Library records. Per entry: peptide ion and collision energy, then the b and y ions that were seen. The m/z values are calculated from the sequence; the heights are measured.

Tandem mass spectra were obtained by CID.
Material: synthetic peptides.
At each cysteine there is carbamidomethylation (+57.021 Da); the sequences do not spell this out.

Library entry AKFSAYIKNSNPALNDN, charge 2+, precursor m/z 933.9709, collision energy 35
347.208 2 b3+
362.131 6 y3+
434.240 3 b4+
455.263 1 b8++
475.215 7 y4+
505.277 7 b5+
512.285 3 b9++
546.252 1 y5+
600.304 1 y11++
612.822 4 b11++
643.305 55 y6+
661.349 1 b12++
668.340 16 b6+
681.836 1 y12++
696.867 9 b13++
717.355 1 y13++
753.409 29 b14++
757.348 8 y7+
760.871 1 y14++
781.424 44 b7+
810.431 30 b15++
834.405 4 y15++
844.380 4 y8+
867.944 94 b16++
898.452 5 y16++
909.519 19 b8+
958.422 6 y9+
1023.562 7 b9+
1086.517 35 y10+
1110.594 16 b10+
1199.601 21 y11+
1224.637 100 b11+
1321.690 5 b12+
1362.665 17 y12+
1392.727 23 b13+
1433.702 5 y13+
1505.811 24 b14+
1520.734 8 y14+
1619.854 1 b15+
1667.802 6 y15+
1734.881 1 b16+

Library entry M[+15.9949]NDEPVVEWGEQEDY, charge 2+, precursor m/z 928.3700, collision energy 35
262.086 1 b2+
377.113 3 b3+
426.151 4 y3+
506.155 23 b4+
554.209 3 y4+
683.252 6 y5+
702.276 35 b6+
740.273 37 y6+
801.345 96 b7+
1055.395 100 y8+
1116.467 50 b9+
1154.464 36 y9+
1173.488 9 b10+
1253.532 6 y10+
1302.531 7 b11+
1350.585 54 y11+
1430.589 3 b12+
1559.632 9 b13+

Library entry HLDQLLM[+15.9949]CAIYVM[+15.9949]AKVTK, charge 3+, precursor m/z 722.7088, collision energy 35
247.622 1 b4++
248.160 6 y2+
251.150 14 b2+
304.164 4 b5++
347.202 17 y6++
347.229 17 y3+
360.706 5 b6++
366.177 8 b3+
434.223 11 b7++
475.324 10 y4+
478.268 21 y8++
494.236 13 b4+
514.239 7 b8++
534.810 11 y9++
546.361 20 y5+
549.757 16 b9++
570.328 7 y10++
606.299 11 b10++
607.320 27 b5+
650.344 14 y11++
693.396 35 y6+
737.365 22 b12++
780.403 13 y13++
792.465 29 y7+
836.945 9 y14++
846.401 8 b14++
867.439 15 b7+
900.975 19 y15++
910.449 8 b15++
955.528 61 y8+
958.488 100 y16++
959.983 39 b16++
1015.030 25 y17++
1027.470 13 b8+
1068.612 20 y9+
1098.507 22 b9+
1139.649 3 y10+
1211.591 17 b10+
1299.680 6 y11+
1374.654 4 b11+
1473.723 2 b12+
1691.795 1 b14+

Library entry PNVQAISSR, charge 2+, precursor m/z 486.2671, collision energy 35
175.119 2 y1+
212.103 72 b2+
231.637 1 y4++
262.151 7 y2+
267.156 1 y5++
311.171 42 b3+
331.185 1 y6++
349.183 55 y3+
380.719 1 y7++
437.741 1 y8++
439.230 21 b4+
462.267 45 y4+
510.267 13 b5+
533.304 82 y5+
623.351 15 b6+
661.363 100 y6+
710.383 3 b7+
760.431 83 y7+
797.415 1 b8+
874.474 23 y8+

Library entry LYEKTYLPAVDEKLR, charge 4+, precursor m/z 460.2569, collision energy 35
175.119 5 y1+
208.653 1 y3++
220.794 1 y5+++
253.817 1 y6+++
273.174 21 y4++
277.155 13 b2+
277.496 13 y7+++
288.203 5 y2+
309.847 46 y8+++
318.174 1 b5++
330.687 4 y5++
347.541 6 y9+++
380.222 7 y6++
399.705 5 b6++
406.197 5 b3+
415.740 10 y7++
416.298 8 y3+
435.578 3 y11+++
464.267 6 y8++
478.277 5 y12+++
504.774 2 b8++
520.809 42 y9++
521.291 42 y13+++
534.292 3 b4+
540.292 4 b9++
545.341 11 y4+
555.303 2 b14+++
575.645 100 y14+++
589.826 4 b10++
602.340 7 y10++
635.340 4 b5+
647.340 8 b11++
652.864 7 y11++
660.367 13 y5+
711.861 1 b12++
716.912 1 y12++
759.436 14 y6+
775.909 1 b13++
781.433 1 y13++
798.403 15 b6+
830.473 5 y7+
832.451 1 b14++
911.487 13 b7+
927.526 1 y8+
1008.540 1 b8+
1079.577 1 b9+

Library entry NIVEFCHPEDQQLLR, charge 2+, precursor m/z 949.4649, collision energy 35
288.203 2 y2+
327.203 4 b3+
401.287 2 y3+
451.241 1 y7++
456.245 5 b4+
499.232 2 b8++
529.346 4 y4+
568.296 2 y9++
603.314 4 b5+
621.266 1 b10++
648.312 3 y10++
657.404 37 y5+
685.296 2 b11++
721.846 7 y11++
749.325 1 b12++
763.344 6 b6+
772.431 13 y6+
786.367 9 y12++
805.867 1 b13++
835.901 30 y13++
862.409 2 b14++
892.443 4 y14++
900.403 37 b7+
901.474 25 y7+
997.456 2 b8+
998.527 100 y8+
1126.499 5 b9+
1135.585 33 y9+
1241.526 23 b10+
1295.616 12 y10+
1369.584 2 b11+
1442.685 11 y11+
1497.643 2 b12+
1571.727 6 y12+
1670.796 3 y13+
1723.811 4 b14+

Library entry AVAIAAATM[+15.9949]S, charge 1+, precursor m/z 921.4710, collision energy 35
354.133 4 y3+
355.234 2 b4+
425.170 4 y4+
426.271 7 b5+
496.207 18 y5+
497.308 27 b6+
567.244 18 y6+
568.345 56 b7+
669.393 45 b8+
680.328 16 y7+
751.365 14 y8+
816.428 100 b9+
850.434 1 y9+

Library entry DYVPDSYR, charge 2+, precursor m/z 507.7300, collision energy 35
175.119 1 y1+
279.098 28 b2+
319.151 4 y5++
338.182 1 y2+
368.685 6 y6++
378.166 54 b3+
425.214 1 y3+
450.217 1 y7++
475.219 1 b4+
540.241 1 y4+
637.294 100 y5+
677.278 1 b6+
736.362 14 y6+
840.341 1 b7+
899.426 1 y7+

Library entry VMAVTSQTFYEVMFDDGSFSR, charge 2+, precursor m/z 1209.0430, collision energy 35
401.222 1 b4+
409.219 3 y3+
496.251 3 y4+
502.269 2 b5+
553.273 18 y5+
580.756 1 y10++
589.301 1 b6+
645.277 1 y11++
668.300 12 y6+
717.360 5 b7+
726.809 1 y12++
783.327 33 y7+
800.343 5 y13++
818.408 9 b8+
850.867 1 y14++
930.395 67 y8+
958.412 1 y16++
965.476 10 b9+
1008.936 2 y17++
1058.470 7 y18++
1061.436 100 y9+
1093.989 6 y19++
1128.539 15 b10+
1159.509 5 y20++
1160.504 47 y10+
1257.582 16 b11+
1289.547 35 y11+
1356.650 25 b12+
1452.610 41 y12+
1487.691 17 b13+
1599.678 23 y13+
1634.759 6 b14+
1700.726 21 y14+
1749.786 7 b15+
1828.785 7 y15+
1864.813 3 b16+
1915.817 8 y16+
1921.835 2 b17+

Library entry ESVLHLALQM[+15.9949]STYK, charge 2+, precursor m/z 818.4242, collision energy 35
310.176 6 y2+
316.150 6 b3+
411.224 5 y3+
429.234 3 b4+
432.253 1 b8++
443.721 1 y7++
479.239 1 y8++
496.282 1 b9++
498.256 12 y4+
535.781 1 y9++
566.293 32 b5+
569.800 2 b10++
613.316 2 b11++
645.291 20 y5+
660.853 18 y11++
679.377 56 b6+
710.387 13 y12++
745.371 4 b13++
750.414 33 b7+
753.903 26 y13++
773.350 31 y6+
863.499 25 b8+
886.434 45 y7+
957.471 100 y8+
991.557 14 b9+
1070.555 68 y9+
1138.593 9 b10+
1207.614 42 y10+
1225.625 4 b11+
1320.698 5 y11+
1326.672 3 b12+
1419.766 1 y12+
1489.736 5 b13+
1506.798 1 y13+

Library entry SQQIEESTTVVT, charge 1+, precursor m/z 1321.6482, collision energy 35
457.241 1 b4+
586.283 2 b5+
607.330 1 y6+
715.326 12 b6+
736.372 2 y7+
802.358 6 b7+
865.415 1 y8+
903.405 9 b8+
978.499 1 y9+
1004.453 19 b9+
1103.521 86 b10+
1106.558 1 y10+
1202.590 100 b11+

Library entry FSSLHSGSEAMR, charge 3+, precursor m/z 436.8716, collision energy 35
175.119 2 y1+
189.102 2 y3++
235.108 20 b2+
286.645 5 b5++
297.139 1 y5++
306.159 3 y2+
322.140 3 b3+
330.161 2 b6++
358.672 2 b7++
369.166 4 y7++
377.197 6 y3+
402.188 4 b8++
435.224 1 b4+
466.709 3 b9++
494.237 5 y9++
502.228 1 b10++
506.239 4 y4+
537.753 100 y10++
572.283 19 b5+
581.269 85 y11++
593.271 3 y5+
650.293 4 y6+
659.315 1 b6+
716.336 1 b7+
737.325 6 y7+
803.368 1 b8+
874.384 1 y8+
932.411 1 b9+
987.468 1 y9+
1003.448 1 b10+